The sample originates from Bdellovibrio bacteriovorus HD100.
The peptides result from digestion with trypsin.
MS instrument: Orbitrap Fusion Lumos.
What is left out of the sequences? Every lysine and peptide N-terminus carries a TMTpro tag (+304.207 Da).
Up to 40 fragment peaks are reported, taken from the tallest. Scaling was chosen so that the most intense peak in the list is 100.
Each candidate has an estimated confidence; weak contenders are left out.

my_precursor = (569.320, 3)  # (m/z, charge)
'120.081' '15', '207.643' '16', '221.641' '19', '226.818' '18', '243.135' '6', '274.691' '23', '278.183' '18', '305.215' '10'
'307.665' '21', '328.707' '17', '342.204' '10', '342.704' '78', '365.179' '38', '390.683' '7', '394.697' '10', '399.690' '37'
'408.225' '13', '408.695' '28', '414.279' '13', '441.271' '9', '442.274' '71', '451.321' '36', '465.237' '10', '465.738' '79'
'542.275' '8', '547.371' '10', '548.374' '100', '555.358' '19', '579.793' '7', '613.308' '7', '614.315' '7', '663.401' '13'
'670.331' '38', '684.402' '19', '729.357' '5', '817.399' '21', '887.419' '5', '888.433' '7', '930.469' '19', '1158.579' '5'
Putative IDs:
1) HLEMDIDPK [0.99]
Explained intensity: 62%
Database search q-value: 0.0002
Organism: Bdellovibrio bacteriovorus
Order taken from the database: none
Peak annotations: {"548.374": "y2", "465.738": "b5++", "342.704": "b3++", "442.274": "b1", "451.321": "y1", "274.691": "y2++", "684.402": "b3", "555.358": "b2", "221.641": "b1++", "930.469": "b5", "278.183": "b2++", "414.279": "a1", "663.401": "y3", "408.225": "b4++", "305.215": "cleaved tag", "579.793": "b7++", "243.135": "int LE", "1158.579": "b7"}
Probable second peptide in the scan: HGDDSAFGAYFGR (3+), giving y4 542.275, y5 613.308, y6 670.331, y7 817.399, b6 887.419, y8 888.433